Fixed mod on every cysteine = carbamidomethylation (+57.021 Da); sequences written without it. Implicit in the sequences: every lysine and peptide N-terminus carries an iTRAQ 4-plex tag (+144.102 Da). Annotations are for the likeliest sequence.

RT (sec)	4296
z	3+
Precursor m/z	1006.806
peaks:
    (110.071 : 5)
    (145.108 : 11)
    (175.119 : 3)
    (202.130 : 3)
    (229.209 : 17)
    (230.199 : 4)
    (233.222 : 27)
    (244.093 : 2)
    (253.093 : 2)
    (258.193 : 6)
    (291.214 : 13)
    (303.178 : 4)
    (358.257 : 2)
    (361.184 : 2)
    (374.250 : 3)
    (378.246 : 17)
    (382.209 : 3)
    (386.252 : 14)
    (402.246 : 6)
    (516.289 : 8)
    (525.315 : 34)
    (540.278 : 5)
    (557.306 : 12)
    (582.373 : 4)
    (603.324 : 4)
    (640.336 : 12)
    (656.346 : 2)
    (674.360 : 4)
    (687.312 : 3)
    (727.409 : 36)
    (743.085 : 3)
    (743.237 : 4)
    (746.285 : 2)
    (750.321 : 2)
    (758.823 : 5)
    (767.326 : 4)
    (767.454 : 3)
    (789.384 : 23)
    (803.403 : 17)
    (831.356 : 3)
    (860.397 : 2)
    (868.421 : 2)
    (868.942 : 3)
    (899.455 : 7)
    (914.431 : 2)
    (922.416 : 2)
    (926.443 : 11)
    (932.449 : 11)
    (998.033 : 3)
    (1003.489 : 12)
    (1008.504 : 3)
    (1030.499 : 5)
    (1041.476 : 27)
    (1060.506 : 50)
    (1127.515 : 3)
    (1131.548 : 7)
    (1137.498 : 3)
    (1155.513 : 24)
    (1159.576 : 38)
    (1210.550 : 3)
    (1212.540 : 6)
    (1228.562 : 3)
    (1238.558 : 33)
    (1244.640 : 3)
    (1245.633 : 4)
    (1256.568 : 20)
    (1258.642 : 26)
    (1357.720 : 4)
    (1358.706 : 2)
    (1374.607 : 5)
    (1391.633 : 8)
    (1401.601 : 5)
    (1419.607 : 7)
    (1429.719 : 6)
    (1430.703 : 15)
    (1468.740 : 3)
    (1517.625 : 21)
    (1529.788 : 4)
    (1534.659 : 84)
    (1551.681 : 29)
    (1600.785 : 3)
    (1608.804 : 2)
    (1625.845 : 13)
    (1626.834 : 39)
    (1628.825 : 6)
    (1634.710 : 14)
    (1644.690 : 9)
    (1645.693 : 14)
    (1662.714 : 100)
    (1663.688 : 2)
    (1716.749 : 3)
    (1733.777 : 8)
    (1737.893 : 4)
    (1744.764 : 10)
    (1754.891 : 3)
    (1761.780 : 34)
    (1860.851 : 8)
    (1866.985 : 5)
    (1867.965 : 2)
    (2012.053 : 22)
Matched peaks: y8 (1060.506) | y9 (1159.576) | y3 (525.315) | b11-NH3 (1238.558) | y10 (1258.642) | y5 (803.403) | y2 (378.246) | b14-NH3 13C (1645.693) | y1 (291.214) | y4 (640.336) | y7 (1003.489) | whole tag (145.108) | y6 (932.449) | b14-NH3 (1644.690) | b4 (516.289) | b3 (402.246) | b12-NH3 (1401.601) | b13-NH3++ (758.823) | Imm-H (110.071) | b2 (303.178) | b6 (674.360) | b5 (603.324) | y11 (1357.720) | b13++ (767.326) | y12-NH3 (1468.740) | b14++ (831.356) | a3 (374.250) | b10-NH3 (1137.498) | b1 (202.130) | y13 (1600.785) | y6-H2O (914.431) | b6-H2O (656.346)
Best candidate: GTVNSANHDNTYDQVVVGAEYDFSK
Reliability: 0.90
Mods: only the fixed ones
Formula: C125[13C]6H196N34[15N]2O46
Theoretical neutral mass: 3017.4246 Da
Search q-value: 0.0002
From protein: PorB (porB, Q5XKW6)
Protein's organism: Neisseria gonorrhoeae
Residues the ladder does not order: N7-Y12
Likely also present: IQPVGQLTMGDGIPVGER/2 at m/z 1006.04, with y1 (175.119) | y3 (361.184) | b2 (386.252) | y5 (557.306) | b4 (582.373) | y7 (727.409) | b6 (767.454) | y9 (899.455) | y10 (1030.499) | y11 (1131.548)

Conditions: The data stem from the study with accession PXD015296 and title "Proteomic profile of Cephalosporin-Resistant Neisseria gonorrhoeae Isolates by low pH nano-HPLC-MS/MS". Derived from Neisseria gonorrhoeae. Sample details: material: cells; medium: GC agar; time: 20 h growth; extract: whole-cell lysate, tryptic peptides; itraq channels: reference strain ATCC 49226 (114) and three cephalosporin-resistant clinical isolates (115, 116, 117). Cleaved with trypsin. The data come from Q Exactive.